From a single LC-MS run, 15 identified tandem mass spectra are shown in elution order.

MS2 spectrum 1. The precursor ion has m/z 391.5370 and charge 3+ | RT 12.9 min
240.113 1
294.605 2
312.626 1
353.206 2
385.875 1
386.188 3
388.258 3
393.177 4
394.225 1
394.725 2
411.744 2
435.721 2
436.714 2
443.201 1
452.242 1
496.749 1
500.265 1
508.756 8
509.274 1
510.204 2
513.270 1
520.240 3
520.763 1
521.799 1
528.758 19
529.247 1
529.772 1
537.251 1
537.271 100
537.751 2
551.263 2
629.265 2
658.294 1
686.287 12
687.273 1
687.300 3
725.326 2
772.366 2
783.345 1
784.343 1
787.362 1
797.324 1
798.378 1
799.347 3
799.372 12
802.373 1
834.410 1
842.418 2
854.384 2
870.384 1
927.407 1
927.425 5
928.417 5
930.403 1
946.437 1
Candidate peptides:
#1 VGNDRNELQK [90%]
PTMs: none
Precursor error: -4.6 ppm
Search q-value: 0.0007
Assigned peaks:
388.258 → y3
394.225 → y6^2+
508.756 → y8^2+
537.271 → y9^2+
393.177 → b7^2+
500.265 → y4-17
528.758 → y9-17^2+
443.201 → int(GNDR)

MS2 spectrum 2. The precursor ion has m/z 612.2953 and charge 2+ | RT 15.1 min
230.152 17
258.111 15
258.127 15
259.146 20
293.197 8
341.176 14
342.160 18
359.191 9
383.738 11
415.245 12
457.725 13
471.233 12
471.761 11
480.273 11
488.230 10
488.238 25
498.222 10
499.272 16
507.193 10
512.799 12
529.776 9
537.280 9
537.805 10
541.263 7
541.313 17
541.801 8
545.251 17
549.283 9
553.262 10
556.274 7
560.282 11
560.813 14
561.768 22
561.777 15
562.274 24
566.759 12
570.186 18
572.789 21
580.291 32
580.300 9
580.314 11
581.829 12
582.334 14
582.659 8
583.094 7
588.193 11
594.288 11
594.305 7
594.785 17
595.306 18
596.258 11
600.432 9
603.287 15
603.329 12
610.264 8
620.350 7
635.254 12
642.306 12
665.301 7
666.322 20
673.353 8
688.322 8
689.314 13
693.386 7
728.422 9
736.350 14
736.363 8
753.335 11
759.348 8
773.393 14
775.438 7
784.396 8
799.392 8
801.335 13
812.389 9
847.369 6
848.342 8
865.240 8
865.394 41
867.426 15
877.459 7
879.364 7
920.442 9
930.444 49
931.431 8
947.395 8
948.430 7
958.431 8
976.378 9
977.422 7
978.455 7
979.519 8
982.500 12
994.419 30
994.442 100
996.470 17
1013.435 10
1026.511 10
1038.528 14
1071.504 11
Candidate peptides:
#1 TKEEAEM[+15.9949]LEK [99%]
PTMs: oxidation on M7
Precursor error: +0.8 ppm
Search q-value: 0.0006
Assigned peaks:
736.350 → y6
865.394 → y7
994.442 → y8
561.768 → y9^2+
230.152 → b2
359.191 → b3
488.238 → b4
688.322 → b6
948.430 → b8
930.444 → y8-64
977.422 → y8-17
553.262 → y9-17^2+
341.176 → b3-18
342.160 → b3-17
541.263 → b5-18
920.442 → a8
580.291 → prec-64^2+
603.287 → prec-18^2+
562.274 → y9^2+ 13C

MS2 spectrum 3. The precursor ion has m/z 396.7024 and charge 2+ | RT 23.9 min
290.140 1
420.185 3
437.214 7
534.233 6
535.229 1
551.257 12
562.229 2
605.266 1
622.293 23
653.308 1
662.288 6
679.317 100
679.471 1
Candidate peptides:
#1 IGANFDR [99%]
PTMs: none
Precursor error: -3.0 ppm
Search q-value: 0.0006
Assigned peaks:
437.214 → y3
551.257 → y4
622.293 → y5
679.317 → y6
420.185 → y3-17
534.233 → y4-17
605.266 → y5-17
662.288 → y6-17

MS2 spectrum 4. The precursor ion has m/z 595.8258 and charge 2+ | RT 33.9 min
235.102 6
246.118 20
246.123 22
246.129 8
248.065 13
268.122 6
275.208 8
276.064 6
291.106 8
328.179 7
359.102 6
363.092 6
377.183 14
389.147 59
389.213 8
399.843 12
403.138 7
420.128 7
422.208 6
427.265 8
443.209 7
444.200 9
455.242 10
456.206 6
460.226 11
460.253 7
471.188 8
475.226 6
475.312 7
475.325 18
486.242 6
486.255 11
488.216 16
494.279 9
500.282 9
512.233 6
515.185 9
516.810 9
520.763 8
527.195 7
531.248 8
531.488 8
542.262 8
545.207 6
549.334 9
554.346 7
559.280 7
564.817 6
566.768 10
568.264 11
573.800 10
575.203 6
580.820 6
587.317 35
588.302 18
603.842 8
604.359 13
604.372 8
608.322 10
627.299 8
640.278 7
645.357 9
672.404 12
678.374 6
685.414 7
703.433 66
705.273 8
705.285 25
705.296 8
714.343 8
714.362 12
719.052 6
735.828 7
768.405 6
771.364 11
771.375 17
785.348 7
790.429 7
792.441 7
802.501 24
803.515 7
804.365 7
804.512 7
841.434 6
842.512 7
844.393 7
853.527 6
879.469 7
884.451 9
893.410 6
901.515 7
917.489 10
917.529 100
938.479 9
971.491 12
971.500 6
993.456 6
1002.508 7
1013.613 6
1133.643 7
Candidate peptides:
#1 C[+57.0215]LDVVESLKK [99%]
PTMs: carbamidomethylation on C1
Precursor error: -0.5 ppm
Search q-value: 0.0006
Assigned peaks:
275.208 → y2
475.325 → y4
604.372 → y5
703.433 → y6
802.501 → y7
917.529 → y8
389.147 → b3
488.216 → b4
785.348 → b7-18
246.129 → a2
587.317 → prec-17^2+
443.209 → int(DVVE)

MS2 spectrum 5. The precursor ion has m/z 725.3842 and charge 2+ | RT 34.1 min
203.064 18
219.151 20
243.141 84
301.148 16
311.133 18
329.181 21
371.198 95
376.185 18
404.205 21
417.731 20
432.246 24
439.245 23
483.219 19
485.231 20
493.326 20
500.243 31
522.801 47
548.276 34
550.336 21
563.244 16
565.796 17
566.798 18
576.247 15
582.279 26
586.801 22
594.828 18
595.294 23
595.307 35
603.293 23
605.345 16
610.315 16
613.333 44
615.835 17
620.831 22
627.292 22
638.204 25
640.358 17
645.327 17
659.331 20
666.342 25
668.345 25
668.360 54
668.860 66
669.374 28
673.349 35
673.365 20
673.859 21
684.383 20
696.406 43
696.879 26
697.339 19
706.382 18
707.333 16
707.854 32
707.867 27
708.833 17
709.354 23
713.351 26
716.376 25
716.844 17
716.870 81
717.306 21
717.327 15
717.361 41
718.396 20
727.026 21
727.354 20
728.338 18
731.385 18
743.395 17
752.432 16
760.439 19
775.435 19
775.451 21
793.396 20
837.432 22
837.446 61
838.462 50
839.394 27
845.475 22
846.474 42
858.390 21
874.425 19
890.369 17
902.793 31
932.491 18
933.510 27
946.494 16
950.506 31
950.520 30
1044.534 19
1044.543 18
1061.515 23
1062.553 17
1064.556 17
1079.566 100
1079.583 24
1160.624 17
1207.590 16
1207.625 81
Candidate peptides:
#1 NKQEILEYGLDK [99%]
PTMs: none
Precursor error: +1.9 ppm
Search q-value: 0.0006
Assigned peaks:
432.246 → y4
595.307 → y5
837.432 → y7
950.520 → y8
1079.566 → y9
1207.625 → y10
668.360 → y11^2+
243.141 → b2
371.198 → b3
500.243 → b4
613.333 → b5
594.828 → b10^2+
707.333 → y6-17
932.491 → y8-18
933.510 → y8-17
1062.553 → y9-17
483.219 → b4-17
837.446 → b7-18
716.376 → prec-18^2+
716.870 → prec-17^2+
668.860 → y11^2+ 13C

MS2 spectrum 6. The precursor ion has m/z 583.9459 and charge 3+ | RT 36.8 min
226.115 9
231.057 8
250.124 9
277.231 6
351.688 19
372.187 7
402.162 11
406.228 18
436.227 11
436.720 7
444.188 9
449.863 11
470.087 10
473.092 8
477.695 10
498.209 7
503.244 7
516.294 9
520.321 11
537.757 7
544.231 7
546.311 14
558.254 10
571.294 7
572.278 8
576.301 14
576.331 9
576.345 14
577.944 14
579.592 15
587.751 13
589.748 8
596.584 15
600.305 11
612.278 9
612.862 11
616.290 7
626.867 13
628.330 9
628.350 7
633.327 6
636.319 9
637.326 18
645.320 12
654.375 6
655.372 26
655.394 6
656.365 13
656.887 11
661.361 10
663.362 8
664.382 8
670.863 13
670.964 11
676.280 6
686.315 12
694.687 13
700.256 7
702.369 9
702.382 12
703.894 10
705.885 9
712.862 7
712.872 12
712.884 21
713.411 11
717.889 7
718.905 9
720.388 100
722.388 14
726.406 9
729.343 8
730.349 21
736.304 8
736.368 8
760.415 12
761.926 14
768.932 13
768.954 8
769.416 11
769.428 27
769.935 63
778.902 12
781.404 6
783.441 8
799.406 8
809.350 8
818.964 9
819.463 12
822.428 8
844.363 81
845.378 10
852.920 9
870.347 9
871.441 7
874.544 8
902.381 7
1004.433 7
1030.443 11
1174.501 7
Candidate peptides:
#1 KNELDEDWGSGITSAK [99%]
PTMs: none
Precursor error: -3.3 ppm
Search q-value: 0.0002
Assigned peaks:
406.228 → y4
576.331 → y6
663.362 → y7
720.388 → y8
372.187 → b3
600.305 → b5
729.343 → b6
844.363 → b7
1030.443 → b8
544.231 → b9^2+
1174.501 → b10
587.751 → b10^2+
702.382 → y8-18
351.688 → y8-18^2+
226.115 → b2-17
577.944 → prec-18^3+

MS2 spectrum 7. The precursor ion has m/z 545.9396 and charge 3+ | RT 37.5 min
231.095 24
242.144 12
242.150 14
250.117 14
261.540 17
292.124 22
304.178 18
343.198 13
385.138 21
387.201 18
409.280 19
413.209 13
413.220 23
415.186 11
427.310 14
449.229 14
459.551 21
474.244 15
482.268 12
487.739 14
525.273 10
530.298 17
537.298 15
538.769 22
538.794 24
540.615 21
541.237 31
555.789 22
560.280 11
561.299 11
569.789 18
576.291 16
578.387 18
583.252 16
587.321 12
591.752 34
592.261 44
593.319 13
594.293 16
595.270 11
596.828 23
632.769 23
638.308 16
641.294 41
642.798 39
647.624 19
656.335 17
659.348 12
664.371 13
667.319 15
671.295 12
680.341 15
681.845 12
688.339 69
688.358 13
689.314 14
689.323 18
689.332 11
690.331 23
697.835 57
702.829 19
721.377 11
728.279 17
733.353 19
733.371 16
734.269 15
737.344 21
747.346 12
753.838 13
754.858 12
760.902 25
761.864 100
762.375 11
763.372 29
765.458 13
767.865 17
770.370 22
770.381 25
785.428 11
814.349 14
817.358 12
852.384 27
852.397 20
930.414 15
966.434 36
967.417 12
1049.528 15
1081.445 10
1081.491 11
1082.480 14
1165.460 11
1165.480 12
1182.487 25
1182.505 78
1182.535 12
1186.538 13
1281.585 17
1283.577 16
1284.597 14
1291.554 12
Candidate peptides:
#1 IGALVTDNYEFHEK [99%]
PTMs: none
Precursor error: +1.8 ppm
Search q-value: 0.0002
Assigned peaks:
413.209 → y3
560.280 → y4
689.323 → y5
852.384 → y6
966.434 → y7
1081.445 → y8
541.237 → y8^2+
1182.505 → y9
591.752 → y9^2+
1281.585 → y10
641.294 → y10^2+
697.835 → y11^2+
733.353 → y12^2+
761.864 → y13^2+
242.150 → b3
1165.480 → y9-17
583.252 → y9-17^2+
632.769 → y10-17^2+

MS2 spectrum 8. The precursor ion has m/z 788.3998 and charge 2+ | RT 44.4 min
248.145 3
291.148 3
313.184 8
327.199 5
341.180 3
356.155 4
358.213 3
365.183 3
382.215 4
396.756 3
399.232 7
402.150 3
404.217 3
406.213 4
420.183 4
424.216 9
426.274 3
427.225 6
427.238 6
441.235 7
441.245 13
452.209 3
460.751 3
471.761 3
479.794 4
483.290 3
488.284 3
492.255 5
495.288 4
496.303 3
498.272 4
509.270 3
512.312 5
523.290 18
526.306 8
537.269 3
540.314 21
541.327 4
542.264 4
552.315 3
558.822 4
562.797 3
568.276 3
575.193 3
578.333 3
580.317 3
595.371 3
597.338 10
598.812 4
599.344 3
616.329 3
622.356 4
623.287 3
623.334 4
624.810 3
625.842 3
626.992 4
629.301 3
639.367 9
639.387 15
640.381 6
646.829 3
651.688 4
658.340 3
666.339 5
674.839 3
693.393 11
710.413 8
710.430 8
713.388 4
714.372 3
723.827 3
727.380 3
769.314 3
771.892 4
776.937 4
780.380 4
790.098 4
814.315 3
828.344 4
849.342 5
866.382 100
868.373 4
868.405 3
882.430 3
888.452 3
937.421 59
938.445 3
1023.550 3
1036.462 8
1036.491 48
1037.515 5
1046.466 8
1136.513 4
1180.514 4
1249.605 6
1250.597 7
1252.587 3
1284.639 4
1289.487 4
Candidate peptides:
#1 INVNVVAPGFC[+57.0215]ETR [90%]
PTMs: carbamidomethylation on C11
Precursor error: -1.6 ppm
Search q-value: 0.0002
Assigned peaks:
866.382 → y7
937.421 → y8
1036.491 → y9
568.276 → y10^2+
1249.605 → y11
674.839 → y12^2+
327.199 → b3
441.245 → b4
540.314 → b5
639.387 → b6
710.413 → b7
849.342 → y7-17
424.216 → b4-17
523.290 → b5-17
622.356 → b6-17
693.393 → b7-17
313.184 → int(VNV)
1250.597 → y11 13C

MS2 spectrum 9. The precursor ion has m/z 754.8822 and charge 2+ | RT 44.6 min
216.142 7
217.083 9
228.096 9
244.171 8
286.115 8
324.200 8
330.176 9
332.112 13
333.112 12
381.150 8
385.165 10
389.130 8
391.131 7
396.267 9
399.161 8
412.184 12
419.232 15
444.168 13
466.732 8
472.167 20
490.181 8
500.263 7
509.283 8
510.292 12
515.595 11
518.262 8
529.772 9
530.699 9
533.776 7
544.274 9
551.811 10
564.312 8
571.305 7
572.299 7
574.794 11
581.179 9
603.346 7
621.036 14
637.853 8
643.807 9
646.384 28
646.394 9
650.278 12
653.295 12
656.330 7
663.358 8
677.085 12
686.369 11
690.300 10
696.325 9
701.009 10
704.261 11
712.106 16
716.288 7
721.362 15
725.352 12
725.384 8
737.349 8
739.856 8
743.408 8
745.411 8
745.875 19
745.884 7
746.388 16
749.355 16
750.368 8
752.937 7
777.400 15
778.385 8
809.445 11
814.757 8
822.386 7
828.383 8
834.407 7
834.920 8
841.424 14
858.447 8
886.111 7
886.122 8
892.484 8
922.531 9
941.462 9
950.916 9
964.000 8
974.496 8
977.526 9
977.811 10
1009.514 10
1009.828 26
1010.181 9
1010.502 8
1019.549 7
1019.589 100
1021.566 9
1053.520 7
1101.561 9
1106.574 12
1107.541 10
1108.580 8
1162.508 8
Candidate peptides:
#1 SEDGTPLYSIGTIR [99%]
PTMs: none
Precursor error: -1.3 ppm
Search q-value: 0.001
Assigned peaks:
646.384 → y6
809.445 → y7
922.531 → y8
1019.589 → y9
510.292 → y9^2+
217.083 → b2
332.112 → b3
389.130 → b4
490.181 → b5
551.811 → y10-18^2+
637.853 → y12-18^2+
472.167 → b5-18
745.875 → prec-18^2+

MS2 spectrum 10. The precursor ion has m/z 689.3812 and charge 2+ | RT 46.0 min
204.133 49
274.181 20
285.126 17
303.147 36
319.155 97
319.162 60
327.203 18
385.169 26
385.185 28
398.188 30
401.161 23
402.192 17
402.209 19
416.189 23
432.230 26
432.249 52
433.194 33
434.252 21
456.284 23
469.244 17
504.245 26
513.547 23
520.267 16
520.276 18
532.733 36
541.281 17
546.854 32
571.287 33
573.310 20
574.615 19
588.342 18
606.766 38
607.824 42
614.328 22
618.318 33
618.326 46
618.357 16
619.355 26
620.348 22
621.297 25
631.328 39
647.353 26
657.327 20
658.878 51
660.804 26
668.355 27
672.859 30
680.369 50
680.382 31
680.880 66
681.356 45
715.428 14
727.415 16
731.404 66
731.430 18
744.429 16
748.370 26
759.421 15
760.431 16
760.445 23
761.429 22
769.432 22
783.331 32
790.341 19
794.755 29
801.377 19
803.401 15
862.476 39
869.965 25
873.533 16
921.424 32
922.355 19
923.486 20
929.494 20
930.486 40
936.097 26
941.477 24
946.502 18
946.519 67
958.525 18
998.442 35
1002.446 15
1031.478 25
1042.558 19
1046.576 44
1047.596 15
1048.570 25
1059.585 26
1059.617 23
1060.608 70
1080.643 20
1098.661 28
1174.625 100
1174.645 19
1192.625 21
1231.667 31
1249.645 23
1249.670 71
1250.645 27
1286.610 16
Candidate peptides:
#1 KGFSQVLWLDGK [99%]
PTMs: none
Precursor error: +1.9 ppm
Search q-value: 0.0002
Assigned peaks:
204.133 → y2
319.162 → y3
432.249 → y4
618.326 → y5
731.404 → y6
958.525 → y8
1192.625 → y10
1249.670 → y11
647.353 → b6
760.431 → b7
946.519 → b8
1059.585 → b9
1174.625 → b10
1231.667 → b11
402.209 → b4-18
929.494 → b8-17
1042.558 → b9-17
607.824 → b11-17^2+
619.355 → a6
680.369 → prec-18^2+
680.880 → prec-17^2+

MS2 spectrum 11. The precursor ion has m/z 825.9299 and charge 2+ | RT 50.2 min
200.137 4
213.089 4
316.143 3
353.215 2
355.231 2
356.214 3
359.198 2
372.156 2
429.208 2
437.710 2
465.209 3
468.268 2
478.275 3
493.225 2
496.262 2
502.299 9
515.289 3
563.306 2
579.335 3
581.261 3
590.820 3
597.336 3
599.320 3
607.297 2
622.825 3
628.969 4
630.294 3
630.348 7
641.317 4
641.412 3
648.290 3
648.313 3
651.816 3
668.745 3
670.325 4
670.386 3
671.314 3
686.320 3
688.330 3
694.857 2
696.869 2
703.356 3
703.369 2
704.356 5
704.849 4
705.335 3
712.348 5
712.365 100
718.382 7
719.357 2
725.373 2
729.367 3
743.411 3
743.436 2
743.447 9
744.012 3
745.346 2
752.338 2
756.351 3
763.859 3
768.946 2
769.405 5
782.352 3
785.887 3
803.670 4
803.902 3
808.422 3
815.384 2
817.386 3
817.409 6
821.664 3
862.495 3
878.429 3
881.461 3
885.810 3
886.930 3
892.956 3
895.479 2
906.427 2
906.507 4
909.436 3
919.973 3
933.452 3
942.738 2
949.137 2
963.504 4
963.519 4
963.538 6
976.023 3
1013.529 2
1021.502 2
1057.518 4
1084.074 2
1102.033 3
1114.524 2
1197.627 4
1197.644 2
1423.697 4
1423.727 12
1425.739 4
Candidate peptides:
#1 NLPESFGYLQNLQK [99%]
PTMs: none
Precursor error: +2.4 ppm
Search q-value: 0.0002
Assigned peaks:
502.299 → y4
630.348 → y5
743.436 → y6
906.507 → y7
963.519 → y8
1197.627 → y10
599.320 → y10^2+
1423.727 → y12
712.365 → y12^2+
688.330 → b6
745.346 → b7
1021.502 → b9
703.356 → y12-18^2+
670.325 → b6-18
671.314 → b6-17
200.137 → a2
817.409 → prec-17^2+

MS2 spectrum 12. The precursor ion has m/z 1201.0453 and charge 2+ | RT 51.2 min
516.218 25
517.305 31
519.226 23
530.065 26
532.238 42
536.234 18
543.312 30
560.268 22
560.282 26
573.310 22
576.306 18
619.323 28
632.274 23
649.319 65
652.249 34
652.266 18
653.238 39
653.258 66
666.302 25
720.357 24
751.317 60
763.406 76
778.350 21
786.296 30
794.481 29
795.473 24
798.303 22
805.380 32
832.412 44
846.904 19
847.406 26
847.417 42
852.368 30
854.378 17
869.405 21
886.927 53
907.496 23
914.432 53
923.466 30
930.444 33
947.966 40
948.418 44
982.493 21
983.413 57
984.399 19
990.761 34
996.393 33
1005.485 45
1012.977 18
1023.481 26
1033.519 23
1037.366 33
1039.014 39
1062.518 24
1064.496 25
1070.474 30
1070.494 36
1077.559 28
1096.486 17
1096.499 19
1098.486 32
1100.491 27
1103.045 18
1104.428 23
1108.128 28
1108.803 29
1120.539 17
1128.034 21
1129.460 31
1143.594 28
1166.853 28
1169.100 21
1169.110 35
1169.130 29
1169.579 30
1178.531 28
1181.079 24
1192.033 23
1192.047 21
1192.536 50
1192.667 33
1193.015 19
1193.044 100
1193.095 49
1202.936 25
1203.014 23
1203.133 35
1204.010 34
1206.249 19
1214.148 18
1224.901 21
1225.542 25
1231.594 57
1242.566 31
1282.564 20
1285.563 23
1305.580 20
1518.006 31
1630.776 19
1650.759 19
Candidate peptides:
#1 YVSDLALENNGEIMTVGC[+57.0215]EMR [90%]
PTMs: carbamidomethylation on C18
Precursor error: +0.0 ppm
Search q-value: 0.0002
Assigned peaks:
652.249 → y5
751.317 → y6
852.368 → y7
983.413 → y8
1096.499 → y9
1225.542 → y10
1282.564 → y11
649.319 → b6
1005.485 → b9
1305.580 → b12
1650.759 → b15
560.268 → b5-18
1192.033 → prec-18^2+
1192.536 → prec-17^2+
1193.044 → prec-17^2+ 13C

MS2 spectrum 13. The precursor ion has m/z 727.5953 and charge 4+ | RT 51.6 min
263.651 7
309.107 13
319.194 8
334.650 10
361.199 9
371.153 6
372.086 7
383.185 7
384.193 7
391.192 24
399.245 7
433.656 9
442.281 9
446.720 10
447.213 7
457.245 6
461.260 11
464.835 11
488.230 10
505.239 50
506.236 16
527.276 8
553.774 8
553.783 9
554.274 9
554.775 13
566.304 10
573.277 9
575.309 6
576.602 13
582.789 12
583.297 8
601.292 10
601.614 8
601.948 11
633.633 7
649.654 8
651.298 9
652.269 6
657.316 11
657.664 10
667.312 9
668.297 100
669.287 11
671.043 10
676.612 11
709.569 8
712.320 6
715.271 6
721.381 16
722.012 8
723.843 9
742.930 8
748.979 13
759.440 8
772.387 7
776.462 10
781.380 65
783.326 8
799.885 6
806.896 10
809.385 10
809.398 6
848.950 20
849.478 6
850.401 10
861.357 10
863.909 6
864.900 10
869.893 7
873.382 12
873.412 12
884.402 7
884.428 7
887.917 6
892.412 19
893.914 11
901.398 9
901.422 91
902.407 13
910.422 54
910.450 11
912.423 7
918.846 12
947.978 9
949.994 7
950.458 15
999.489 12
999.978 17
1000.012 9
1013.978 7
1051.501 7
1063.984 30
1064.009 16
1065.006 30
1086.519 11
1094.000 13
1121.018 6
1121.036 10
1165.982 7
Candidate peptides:
#1 RGNVFFYEFRDPSEGPVELYNSER [90%]
PTMs: none
Precursor error: -3.5 ppm
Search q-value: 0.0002
Assigned peaks:
391.192 → y3
505.239 → y4
668.297 → y5
334.650 → y5^2+
781.380 → y6
910.422 → y7
553.774 → y9^2+
1094.000 → y18^2+
721.381 → b6
361.199 → b6^2+
884.428 → b7
901.422 → b15^2+
601.292 → b15^3+
633.633 → b16^3+
999.489 → b17^2+
1064.009 → b18^2+
892.412 → y7-18
446.720 → y7-18^2+
573.277 → y10-18^2+
799.885 → b13-17^2+
863.909 → b14-18^2+
371.153 → int(PSEG)
554.274 → y9^2+ 13C

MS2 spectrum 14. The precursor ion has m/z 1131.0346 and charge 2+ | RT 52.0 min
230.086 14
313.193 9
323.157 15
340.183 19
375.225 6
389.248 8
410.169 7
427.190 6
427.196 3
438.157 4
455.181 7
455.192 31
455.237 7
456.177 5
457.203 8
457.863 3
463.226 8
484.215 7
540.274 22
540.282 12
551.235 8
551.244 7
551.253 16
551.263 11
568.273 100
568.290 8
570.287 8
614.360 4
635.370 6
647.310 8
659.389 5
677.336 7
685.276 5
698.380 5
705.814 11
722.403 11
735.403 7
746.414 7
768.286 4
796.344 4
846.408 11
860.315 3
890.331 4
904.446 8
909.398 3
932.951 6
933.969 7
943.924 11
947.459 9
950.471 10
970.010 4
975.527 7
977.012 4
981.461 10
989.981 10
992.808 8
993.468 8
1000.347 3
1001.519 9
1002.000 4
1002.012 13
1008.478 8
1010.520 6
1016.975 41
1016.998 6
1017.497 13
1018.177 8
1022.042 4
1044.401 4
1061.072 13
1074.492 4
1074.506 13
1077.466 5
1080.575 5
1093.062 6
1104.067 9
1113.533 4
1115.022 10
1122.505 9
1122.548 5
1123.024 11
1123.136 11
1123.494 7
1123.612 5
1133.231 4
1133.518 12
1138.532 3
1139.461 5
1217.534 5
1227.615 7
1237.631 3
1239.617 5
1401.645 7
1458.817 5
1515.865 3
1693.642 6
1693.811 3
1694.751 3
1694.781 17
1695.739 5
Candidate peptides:
#1 NNPEIPEDDDITDASFIIDK [90%]
PTMs: none
Precursor error: +7.2 ppm
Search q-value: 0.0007
Assigned peaks:
375.225 → y3
635.370 → y5
722.403 → y6
1237.631 → y11
1693.811 → y15
1016.975 → y18^2+
455.192 → b4
568.273 → b5
909.398 → b8
1139.461 → b10
1008.478 → y18-17^2+
438.157 → b4-17
551.244 → b5-17
647.310 → b6-18
427.196 → a4
540.282 → a5
1122.505 → prec-17^2+

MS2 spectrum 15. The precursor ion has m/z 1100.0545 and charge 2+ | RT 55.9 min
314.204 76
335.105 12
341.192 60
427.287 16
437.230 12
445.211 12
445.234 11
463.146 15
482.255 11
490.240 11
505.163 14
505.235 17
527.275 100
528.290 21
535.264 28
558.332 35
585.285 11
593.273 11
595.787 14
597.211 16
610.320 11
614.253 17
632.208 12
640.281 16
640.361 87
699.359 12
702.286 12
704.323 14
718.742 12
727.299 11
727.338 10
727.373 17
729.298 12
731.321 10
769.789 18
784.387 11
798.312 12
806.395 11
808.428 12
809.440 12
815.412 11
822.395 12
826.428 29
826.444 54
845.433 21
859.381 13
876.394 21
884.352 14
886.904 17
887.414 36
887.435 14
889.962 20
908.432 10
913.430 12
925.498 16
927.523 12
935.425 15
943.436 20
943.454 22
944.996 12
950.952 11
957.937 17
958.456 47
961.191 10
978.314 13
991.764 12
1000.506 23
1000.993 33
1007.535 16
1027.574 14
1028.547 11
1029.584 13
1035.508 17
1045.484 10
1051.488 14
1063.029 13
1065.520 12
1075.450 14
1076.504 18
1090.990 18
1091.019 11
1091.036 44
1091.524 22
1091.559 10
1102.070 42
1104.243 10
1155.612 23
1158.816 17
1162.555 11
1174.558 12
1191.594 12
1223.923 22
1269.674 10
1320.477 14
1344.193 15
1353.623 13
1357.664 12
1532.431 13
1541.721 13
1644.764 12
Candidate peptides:
#1 SIIIMDEENQTVWLWHGK [99%]
PTMs: none
Precursor error: +5.2 ppm
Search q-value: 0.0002
Assigned peaks:
341.192 → y3
527.275 → y4
640.361 → y5
826.444 → y6
925.498 → y7
699.359 → y11^2+
886.904 → y14^2+
943.454 → y15^2+
314.204 → b3
427.287 → b4
558.332 → b5
1045.484 → b9
784.387 → b7-18
913.430 → b8-18
1541.721 → b13-18
1091.036 → prec-18^2+
1091.524 → prec-17^2+
437.230 → int(LWH)
505.163 → int(MDEE)

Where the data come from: Taxonomy: Candidatus Lokiarchaeum ossiferum. The sample: material: formaldehyde-crosslinked cell lysate; treatment: anti-Lokiactin antibody pull-down; extract: immunoprecipitation, on-bead digest. The digestion used trypsin. Tandem mass spectra were obtained on timsTOF HT.